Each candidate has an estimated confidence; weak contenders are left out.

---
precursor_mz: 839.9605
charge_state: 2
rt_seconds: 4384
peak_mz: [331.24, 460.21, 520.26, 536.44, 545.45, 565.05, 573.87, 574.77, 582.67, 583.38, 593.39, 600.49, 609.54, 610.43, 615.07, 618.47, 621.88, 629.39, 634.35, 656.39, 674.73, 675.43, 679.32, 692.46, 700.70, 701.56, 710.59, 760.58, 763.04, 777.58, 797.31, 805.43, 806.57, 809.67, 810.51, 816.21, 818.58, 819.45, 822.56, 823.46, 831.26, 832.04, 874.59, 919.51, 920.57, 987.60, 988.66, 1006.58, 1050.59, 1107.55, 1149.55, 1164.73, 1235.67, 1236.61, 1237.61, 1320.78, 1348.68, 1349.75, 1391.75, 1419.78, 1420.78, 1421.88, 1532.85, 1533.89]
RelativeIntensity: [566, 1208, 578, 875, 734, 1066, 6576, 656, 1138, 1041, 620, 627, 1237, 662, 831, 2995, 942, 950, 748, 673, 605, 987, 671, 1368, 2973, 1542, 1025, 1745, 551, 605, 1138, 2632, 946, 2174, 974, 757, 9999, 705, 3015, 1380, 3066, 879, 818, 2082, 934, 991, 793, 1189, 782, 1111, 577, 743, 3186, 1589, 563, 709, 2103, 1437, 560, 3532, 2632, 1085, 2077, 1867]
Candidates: {"(cam)-YSERVLNSTGALALK": "65%"}
Peak identities:
y3 331.24
b10-H2O++ 573.87
b4 593.39
b11++ 618.47
y12++ 621.88
y7-NH3 656.39
b5-NH3 675.43
b5 692.46
b13++ 710.59
y8 760.58
a6 777.58
b6 805.43
b6 iso1 806.57
p-H2O++ 831.26
y9 874.59
b7 919.51
b7 iso1 920.57
y10 987.60
b8 1006.58
b9 1107.55
b10 1164.73
b11 1235.67
b11 iso1 1236.61
a12 1320.78
b12 1348.68
b12 iso1 1349.75
a13 1391.75
b13 1419.78
b13 iso1 1420.78
b14 1532.85
b14 iso1 1533.89

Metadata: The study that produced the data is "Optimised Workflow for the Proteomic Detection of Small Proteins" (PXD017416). The sample comes from Bacillus subtilis subsp. subtilis str. 168. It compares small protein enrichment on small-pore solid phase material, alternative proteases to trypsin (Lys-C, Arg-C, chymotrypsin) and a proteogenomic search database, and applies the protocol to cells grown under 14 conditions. Proteins were subjected to digestion with trypsin. The technique used to fragment the peptides was CID. Fragment m/z values are accurate only to about 0.5.